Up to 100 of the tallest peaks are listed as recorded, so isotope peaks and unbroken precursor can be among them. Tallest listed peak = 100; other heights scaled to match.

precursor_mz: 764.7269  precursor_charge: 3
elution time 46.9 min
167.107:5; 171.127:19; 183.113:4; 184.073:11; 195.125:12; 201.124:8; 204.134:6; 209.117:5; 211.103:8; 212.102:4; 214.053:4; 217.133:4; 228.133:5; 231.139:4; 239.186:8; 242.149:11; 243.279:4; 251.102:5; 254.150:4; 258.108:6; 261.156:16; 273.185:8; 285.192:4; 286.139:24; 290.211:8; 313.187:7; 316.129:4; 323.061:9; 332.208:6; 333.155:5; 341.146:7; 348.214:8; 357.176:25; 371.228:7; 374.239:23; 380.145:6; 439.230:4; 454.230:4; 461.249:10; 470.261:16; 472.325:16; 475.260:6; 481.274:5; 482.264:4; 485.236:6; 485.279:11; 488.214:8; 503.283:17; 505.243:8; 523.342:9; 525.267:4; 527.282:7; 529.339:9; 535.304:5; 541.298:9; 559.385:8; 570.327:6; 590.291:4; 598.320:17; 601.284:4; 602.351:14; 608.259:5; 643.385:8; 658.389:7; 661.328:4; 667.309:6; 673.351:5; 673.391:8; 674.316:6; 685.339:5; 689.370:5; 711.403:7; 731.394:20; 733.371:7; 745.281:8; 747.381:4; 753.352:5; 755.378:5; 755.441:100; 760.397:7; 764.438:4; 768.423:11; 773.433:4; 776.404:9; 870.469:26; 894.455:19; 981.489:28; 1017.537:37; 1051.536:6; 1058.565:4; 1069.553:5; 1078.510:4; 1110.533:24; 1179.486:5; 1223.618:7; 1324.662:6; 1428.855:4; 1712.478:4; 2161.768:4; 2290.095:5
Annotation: y2 +GK = 204.134, y3 +G = 261.156, y4 +I = 374.239, y5 +E = 503.283, y6 +V = 602.351, y7 +E = 731.394, y8 +Y = 894.455, y9 +S = 981.489, y10 +E = 1110.533, y11 +L = 1223.618, y12 +T = 1324.662, b3 +LGD = 286.139, b6 +IGA = 527.282, b7 +A = 598.320, b8 +I = 711.403, b11 +QET = 1069.553, b11-H2O = 1051.536, a7 = 570.327, internal-IGG = 228.133, internal-IGA = 242.149, internal-AIQ = 313.187, internal-DIGA = 357.176, internal-ESY = 380.145
Possible peptides:
1. LGDIGAAIQETLESYEVEIGGK	almost certain, 99%
Modifications: none
Chemical formula: C100H162N24O37
Monoisotopic mass: 2291.1533 Da
Intensity explained: 32%
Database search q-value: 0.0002
Residues whose order the peaks leave open: L1-D3, I4-A6, Q9-E10, G21-K22
Probable co-eluting peptide: TM(ox)PGVTAPFENIFDPADLLAR, 3+, precursor 764.38. Ions: y4 = 472.325, y6 = 658.389, b7 = 674.316, y7 = 755.441, y8 = 870.469, y9 = 1017.537

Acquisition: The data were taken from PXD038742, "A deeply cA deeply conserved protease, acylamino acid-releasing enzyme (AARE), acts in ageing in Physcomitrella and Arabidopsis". The study examines the role of acylamino acid-releasing enzymes (AARE), proteases acting on oxidized proteins, in plant ageing in the moss Physcomitrella and in Arabidopsis. Proteomics here covers immunoprecipitations of Citrine-tagged PpAARE isoforms from Physcomitrella protonema to identify the tagged protein and its interaction partners, including other AARE isoforms. Conditions of this sample: organism: Physcomitrella patens. For digestion, trypsin was used. These spectra were measured on Q Exactive.